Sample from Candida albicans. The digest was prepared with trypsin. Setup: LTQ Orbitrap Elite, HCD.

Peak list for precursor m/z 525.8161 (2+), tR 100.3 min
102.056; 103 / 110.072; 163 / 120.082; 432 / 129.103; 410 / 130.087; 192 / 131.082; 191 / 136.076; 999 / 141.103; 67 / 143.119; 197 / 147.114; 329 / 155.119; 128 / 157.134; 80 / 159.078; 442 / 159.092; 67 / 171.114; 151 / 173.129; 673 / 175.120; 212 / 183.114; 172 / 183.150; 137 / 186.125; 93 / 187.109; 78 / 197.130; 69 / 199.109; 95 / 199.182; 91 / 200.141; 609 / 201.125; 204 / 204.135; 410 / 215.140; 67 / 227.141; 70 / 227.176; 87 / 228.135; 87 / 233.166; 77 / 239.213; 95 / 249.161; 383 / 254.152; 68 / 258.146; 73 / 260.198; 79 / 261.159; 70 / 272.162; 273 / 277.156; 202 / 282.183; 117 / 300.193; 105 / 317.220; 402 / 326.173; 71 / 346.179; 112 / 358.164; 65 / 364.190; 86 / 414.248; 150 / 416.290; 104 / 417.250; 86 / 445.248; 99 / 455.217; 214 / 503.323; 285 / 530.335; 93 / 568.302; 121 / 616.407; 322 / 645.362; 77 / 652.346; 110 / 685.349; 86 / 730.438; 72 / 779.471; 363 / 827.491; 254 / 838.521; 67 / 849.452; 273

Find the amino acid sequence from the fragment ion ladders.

Precursor record: m/z 525.8161 | charge 2+ | neutral mass 1049.618 Da.

y ladder as read from the C-terminus, with water plus a proton (19.018) as the base:
y1 147.114: +128.096 = K
y2 204.135: +57.021 = G
y3 317.220: +113.085 = L/I
y4 416.290: +99.070 = V
y5 503.323: +87.033 = S
y6 616.407: +113.084 = L/I
y7 779.471: +163.064 = Y
Last y -> MH+ (whole peptide): 271.15 = a stretch of undetermined residues

For the b series, read from the N-terminus and start from a proton (1.007):
b2 159.078: +158.071 = perhaps A + S, or G + T (order unknown)
b3 272.162: +113.084 = L/I

Putting the steps together: [158.071 Da]LYLSVLGK. This is not a full sequence. L is written for L/I.

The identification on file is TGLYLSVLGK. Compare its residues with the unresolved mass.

TG weighs 158.069, for the gap of 158.071.
Whole peptide: calculated 1049.612 Da, measured 1049.618.

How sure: 99%
Peak annotations: 129.103 -> y1-H2O, 130.087 -> y1-NH3, 131.082 -> a2, 136.076 -> immonium Y, 147.114 -> y1, 159.078 -> b2, 186.125 -> y2-H2O, 187.109 -> y2-NH3, 204.135 -> y2, 254.152 -> b3-H2O, 272.162 -> b3, 300.193 -> y3-NH3, 317.220 -> y3, 346.179 -> int. YLS-H2O, 364.190 -> int. YLS, 416.290 -> y4, 503.323 -> y5, 616.407 -> y6, 779.471 -> y7